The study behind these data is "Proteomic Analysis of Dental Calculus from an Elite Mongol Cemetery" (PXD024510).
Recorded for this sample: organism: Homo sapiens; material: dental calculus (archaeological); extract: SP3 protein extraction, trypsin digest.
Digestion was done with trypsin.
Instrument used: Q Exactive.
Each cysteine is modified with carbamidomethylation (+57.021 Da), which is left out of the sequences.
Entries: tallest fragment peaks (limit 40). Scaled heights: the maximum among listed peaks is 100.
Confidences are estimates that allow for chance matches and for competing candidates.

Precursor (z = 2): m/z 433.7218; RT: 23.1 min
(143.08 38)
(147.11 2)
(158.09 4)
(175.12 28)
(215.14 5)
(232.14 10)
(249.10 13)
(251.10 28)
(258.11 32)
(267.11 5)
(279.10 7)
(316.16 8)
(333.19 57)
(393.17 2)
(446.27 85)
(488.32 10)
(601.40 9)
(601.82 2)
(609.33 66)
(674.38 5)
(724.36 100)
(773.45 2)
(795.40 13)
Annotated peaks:
175.12,y1
232.14,y2
333.19,y3
446.27,y4
609.33,y5
724.36,y6
795.40,y7
143.08,b2
258.11,b3
158.09,y1-17
316.16,y3-17
215.14,int(LT)
251.10,int(DY-28)
279.10,int(DY)
Suggested sequence: AADYLTGR
ID confidence: 0.99
Mods: none; Elemental formula: C37H59N11O13; Monoisotopic mass: 865.4294 Da; Bond coverage: 7 of 7; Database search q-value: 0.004; Order taken from the database: none